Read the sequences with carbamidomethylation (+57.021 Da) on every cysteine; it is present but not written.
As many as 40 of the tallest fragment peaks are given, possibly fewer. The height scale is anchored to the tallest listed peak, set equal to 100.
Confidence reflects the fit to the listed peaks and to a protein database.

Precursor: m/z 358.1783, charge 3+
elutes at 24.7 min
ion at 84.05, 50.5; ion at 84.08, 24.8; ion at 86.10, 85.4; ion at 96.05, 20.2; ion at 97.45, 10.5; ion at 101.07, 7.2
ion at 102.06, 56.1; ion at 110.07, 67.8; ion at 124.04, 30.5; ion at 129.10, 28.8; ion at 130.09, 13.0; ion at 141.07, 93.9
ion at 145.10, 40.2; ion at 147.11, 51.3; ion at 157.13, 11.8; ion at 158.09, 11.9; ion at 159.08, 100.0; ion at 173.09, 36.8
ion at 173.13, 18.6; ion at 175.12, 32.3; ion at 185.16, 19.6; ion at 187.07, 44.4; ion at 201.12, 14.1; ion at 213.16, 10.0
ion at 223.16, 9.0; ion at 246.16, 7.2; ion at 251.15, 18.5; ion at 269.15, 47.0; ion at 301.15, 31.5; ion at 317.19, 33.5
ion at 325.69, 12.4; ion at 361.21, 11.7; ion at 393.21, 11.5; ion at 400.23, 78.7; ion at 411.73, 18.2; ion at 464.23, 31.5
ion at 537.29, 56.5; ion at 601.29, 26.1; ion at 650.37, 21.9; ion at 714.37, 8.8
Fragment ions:
a2+ 159.08
L/I immonium 86.10
y4-CH4SO+ 400.23
H immonium 110.07
y5-CH4SO+ 537.29
E immonium 102.06
E-H2O immonium 84.05
y5-CH4SO++ 269.15
b2+ 187.07
y3+ 317.19
y1+ 175.12
y5++ 301.15
y4+ 464.23
y5+ 601.29
y6-CH4SO+ 650.37
y1-NH3+ 158.09
y7-CH4SO++ 361.21
y7++ 393.21
y6+ 714.37
y2+ 246.16
Leading candidate: GETALHM[+15.9949]AAR
Confidence: secure, 99%
Close rivals: n/a
Formula: C43H73N15O15S | Monoisotopic mass: 1071.5131 Da | Error: -0.1 ppm | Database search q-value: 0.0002 | Order taken from the database: G1-E2

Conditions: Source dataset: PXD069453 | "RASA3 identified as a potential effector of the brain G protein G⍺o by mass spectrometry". Material from Mus musculus was analysed. Recorded for this sample: material: whole brain lysate immunoprecipitate; treatment: control IgG IP; extract: gel plug in-gel tryptic digest. The proteins underwent trypsin digestion. MS instrument: Q Exactive Plus | fragmentation: HCD.